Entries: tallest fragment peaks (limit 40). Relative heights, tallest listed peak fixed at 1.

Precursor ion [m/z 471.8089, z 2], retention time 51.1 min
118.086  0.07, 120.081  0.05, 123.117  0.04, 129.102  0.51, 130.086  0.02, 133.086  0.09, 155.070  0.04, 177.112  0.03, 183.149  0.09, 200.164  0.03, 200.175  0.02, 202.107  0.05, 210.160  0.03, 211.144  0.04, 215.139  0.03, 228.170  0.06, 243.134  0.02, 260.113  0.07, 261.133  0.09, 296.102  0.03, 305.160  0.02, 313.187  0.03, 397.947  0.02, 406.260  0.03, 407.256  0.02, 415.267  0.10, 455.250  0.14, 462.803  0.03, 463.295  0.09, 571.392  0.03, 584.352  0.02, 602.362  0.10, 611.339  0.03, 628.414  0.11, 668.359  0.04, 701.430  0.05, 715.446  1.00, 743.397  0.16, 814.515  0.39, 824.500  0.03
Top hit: KVIKRAEV (moderate, 70%); else KVIGKNGKV (very low, 15%)
Neutral mass: 941.603 Da
Explained peaks for the first candidate:
715.446,y6
814.515,y7
602.362,y5
463.295,parent-NH3 2+
118.086,y1
228.170,b2
211.144,b2-NH3
462.803,parent-H2O 2+
210.160,b2-H2O
584.352,y5-H2O
200.175,a2

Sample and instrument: Biological source: Homo sapiens. Sample conditions: extract: HLA-I bound peptides (immunoprecipitation). Keep in mind that nobody digested this sample with a protease before measuring it. Data were collected with HCD fragmentation on Orbitrap Fusion Lumos.